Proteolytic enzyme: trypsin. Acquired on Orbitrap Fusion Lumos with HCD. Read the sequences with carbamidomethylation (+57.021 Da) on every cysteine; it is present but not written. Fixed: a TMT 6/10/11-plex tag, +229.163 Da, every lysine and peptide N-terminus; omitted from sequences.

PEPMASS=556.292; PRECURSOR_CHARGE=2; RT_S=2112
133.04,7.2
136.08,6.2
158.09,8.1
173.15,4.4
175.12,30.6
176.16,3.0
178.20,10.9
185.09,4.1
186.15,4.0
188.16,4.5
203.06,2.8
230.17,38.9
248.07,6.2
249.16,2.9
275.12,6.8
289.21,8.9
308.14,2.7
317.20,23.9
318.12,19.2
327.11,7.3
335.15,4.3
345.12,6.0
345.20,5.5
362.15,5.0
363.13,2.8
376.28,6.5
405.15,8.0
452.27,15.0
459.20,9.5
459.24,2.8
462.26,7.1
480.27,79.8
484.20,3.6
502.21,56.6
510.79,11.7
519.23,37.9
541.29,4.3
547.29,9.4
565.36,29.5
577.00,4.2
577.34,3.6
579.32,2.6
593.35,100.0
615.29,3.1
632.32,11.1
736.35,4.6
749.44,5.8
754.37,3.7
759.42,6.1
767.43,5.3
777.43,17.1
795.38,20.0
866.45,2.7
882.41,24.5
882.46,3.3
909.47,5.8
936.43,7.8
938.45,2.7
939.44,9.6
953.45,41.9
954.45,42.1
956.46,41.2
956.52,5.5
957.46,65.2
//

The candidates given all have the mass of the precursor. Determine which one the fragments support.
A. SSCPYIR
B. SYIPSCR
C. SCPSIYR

B, i.e. SYIPSCR. How many b and y ions does each candidate match? 3 for A, 9 for B and 3 for C.

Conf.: 0.99
Fragment ions: 133.04: imm. C(cam), 136.08: imm. Y, 158.09: y1-17, 175.12: y1, 185.09: int(PS), 230.17: cleaved tag, 248.07: int(SC), 289.21: a1, 317.20: b1, 318.12: y2-17, 327.11: int(PSC-18), 335.15: y2, 345.12: int(PSC), 405.15: y3-17, 452.27: a2, 462.26: b2-18, 480.27: b2, 502.21: y4-17, 519.23: y4, 547.29: parent-18^2, 565.36: a3, 593.35: b3, 615.29: y5-17, 632.32: y5, 749.44: a5, 759.42: b5-18, 777.43: b5, 795.38: y6